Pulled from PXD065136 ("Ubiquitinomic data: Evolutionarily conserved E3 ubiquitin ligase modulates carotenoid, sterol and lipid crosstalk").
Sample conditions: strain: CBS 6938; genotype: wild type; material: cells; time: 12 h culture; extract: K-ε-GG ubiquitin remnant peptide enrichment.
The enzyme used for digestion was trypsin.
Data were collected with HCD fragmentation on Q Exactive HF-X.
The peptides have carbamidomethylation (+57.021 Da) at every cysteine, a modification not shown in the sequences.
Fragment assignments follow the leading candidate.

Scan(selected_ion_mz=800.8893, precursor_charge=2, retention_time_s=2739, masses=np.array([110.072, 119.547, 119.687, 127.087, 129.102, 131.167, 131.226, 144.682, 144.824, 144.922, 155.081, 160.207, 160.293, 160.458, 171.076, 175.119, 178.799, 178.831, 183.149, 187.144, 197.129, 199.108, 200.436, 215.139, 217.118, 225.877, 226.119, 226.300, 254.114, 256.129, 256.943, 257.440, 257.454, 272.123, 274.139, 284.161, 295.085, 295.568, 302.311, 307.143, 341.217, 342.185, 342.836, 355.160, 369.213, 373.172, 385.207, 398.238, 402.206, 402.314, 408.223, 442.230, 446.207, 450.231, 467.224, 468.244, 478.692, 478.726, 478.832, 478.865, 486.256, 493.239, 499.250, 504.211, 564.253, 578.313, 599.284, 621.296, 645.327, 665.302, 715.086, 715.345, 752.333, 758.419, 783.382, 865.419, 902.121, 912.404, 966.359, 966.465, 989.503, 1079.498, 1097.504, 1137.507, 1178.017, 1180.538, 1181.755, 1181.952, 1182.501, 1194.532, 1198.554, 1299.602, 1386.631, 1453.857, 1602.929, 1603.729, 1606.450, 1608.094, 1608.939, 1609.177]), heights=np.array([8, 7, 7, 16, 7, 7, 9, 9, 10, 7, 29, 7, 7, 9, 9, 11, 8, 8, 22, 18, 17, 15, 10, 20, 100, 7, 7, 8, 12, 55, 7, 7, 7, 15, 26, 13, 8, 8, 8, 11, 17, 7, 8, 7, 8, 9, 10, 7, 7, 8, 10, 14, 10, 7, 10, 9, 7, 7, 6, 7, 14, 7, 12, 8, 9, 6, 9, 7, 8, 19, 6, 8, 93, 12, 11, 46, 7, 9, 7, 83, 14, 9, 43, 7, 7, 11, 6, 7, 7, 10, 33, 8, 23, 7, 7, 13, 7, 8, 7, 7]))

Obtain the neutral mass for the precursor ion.
Result 1599.764 Da; calc: (m/z − 1.00728) × 2.

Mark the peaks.
y1	175.119
y4	564.253
y5	665.302
y6	752.333
y7	865.419
y8	966.465
y9	1097.504
y10	1198.554
y11	1299.602
y12	1386.631
b2	215.139
y9-H2O	1079.498
y10-H2O	1180.538
b2-H2O	197.129
b3-H2O	284.161
b4-H2O	385.207
b5-H2O	486.256
a2	187.144

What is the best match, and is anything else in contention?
{"LTSTTMTISTCQTR": 0.99}